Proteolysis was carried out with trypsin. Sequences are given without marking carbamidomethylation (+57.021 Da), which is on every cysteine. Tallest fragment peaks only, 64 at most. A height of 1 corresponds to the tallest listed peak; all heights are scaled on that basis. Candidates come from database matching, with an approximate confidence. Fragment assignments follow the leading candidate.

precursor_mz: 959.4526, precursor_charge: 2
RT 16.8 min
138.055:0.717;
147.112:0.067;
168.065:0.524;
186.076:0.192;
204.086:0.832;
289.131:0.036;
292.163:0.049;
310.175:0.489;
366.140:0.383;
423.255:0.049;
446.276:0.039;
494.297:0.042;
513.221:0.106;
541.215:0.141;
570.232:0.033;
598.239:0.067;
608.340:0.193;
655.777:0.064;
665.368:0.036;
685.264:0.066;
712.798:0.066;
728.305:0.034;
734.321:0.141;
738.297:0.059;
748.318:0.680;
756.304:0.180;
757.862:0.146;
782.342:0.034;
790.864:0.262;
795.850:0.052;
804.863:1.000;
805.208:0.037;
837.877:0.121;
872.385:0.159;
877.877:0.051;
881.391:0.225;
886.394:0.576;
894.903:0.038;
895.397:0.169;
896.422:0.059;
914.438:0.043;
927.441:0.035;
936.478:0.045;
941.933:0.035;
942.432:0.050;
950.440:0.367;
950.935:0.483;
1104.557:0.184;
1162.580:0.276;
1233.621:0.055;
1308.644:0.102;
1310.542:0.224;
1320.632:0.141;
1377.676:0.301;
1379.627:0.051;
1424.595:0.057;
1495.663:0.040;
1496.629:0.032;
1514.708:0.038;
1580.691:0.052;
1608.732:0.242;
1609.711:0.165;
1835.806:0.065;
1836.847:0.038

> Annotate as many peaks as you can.
147.112 is y1+ +K; 310.175 is y2+ +Y; 423.255 is y3+ +I; 494.297 is y4+ +A; 608.340 is y5+ +N; 936.478 is y8+ +RGD; 1162.580 is y10+ +PE; 1233.621 is y11+ +A; 1320.632 is y12+ +S; 1377.676 is y13+ +G; 1514.708 is y14+ +H; 757.862 is y14++; 837.877 is y15++ +C; 881.391 is y16++ +S; 541.215 is b5+; 598.239 is b6+ +G; 685.264 is b7+ +S; 756.304 is b8+ +A; 1310.542 is b13+; 655.777 is b13++; 1424.595 is b14+ +N; 712.798 is b14++; 1495.663 is b15+ +A; 748.318 is b15++; 1608.732 is b16+ +I; 804.863 is b16++; 886.394 is b17++ +Y; 292.163 is y2-H2O+; 872.385 is y16-H2O++; 738.297 is b8-H2O+; 795.850 is b16-H2O++; 877.877 is b17-NH3++; 513.221 is a5+; 950.440 is precursor-H2O++; 950.935 is precursor-NH3++

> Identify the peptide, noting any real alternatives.
GVSCHGSAPERGDNAIYK - probable, 90%

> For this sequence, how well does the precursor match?
Compared with the calculated m/z (959.4472), the error amounts to +5.6 ppm.

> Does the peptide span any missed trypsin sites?
1; cleavage was missed after R11.

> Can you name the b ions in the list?
b5, b6, b7, b8, b13, b14, b15, b16 and b17.